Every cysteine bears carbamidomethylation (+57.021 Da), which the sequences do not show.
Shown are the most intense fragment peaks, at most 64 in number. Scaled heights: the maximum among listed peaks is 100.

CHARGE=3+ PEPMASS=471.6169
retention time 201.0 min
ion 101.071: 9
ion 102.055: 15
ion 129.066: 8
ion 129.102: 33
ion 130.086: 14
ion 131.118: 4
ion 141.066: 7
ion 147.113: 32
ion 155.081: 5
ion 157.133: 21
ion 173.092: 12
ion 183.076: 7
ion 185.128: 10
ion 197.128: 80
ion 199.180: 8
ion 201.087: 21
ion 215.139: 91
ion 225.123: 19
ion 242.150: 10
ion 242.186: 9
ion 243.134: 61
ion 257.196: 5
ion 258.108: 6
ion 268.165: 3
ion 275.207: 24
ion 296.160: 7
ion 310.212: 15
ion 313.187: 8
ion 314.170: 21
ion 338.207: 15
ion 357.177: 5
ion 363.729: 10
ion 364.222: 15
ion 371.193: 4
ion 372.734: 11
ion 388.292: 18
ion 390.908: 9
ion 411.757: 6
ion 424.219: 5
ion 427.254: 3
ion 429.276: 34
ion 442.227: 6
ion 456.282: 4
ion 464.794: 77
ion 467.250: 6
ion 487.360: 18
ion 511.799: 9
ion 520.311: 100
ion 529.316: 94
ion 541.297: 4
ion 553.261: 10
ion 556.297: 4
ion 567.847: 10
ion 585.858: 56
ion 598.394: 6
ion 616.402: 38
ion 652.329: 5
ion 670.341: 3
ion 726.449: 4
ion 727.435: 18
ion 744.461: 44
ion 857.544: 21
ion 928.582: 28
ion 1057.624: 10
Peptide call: ELIEALQEVLKK
Est. probability: 0.99
Other candidates: none found
Modified residues: none; Calculated monoisotopic mass: 1411.8286 Da; Source protein: Cocaine- and amphetamine-regulated transcript protein (CARTPT, Q16568); Species: Homo sapiens; Order not fixed by the main ion series: E1-L2
Fragment assignments: imm(Q) (101.071); a1 (102.055); y1-H2O (129.102); y1-NH3 (130.086); y1 (147.113); AL-CO internal (157.133); EA-CO internal (173.092); EA-H2O internal (183.076); AL internal (185.128); EA internal (201.087); a2 (215.139); b2-H2O (225.123); LQ internal (242.150); LK internal (242.186); b2 (243.134); y2-H2O (257.196); QE internal (258.108); y2 (275.207); IEA-H2O internal (296.160); ALQ internal (313.187); IEA internal (314.170); b3-H2O (338.207); QEV internal (357.177); y6-H2O++ (363.729); y6-NH3++ (364.222); LQE internal (371.193); y6++ (372.734); y3 (388.292); y10+++ (390.908); LIEA internal (427.254); y7++ (429.276); EALQ internal (442.227); y8-NH3++ (456.282); y8++ (464.794); b4-H2O (467.250); y4 (487.360); y9-H2O++ (520.311); y9++ (529.316); b5 (556.297); y10++ (585.858); y5-H2O (598.394); y5 (616.402); y6-H2O (726.449); y6-NH3 (727.435); y6 (744.461); y7 (857.544); y8 (928.582); y9 (1057.624)

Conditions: Biological source: Homo sapiens. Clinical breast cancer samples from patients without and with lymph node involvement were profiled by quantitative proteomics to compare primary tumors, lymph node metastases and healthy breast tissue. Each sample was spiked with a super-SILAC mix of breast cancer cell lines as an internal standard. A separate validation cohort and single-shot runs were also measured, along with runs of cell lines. Peptides were produced with trypsin as the protease. Frag. method: HCD.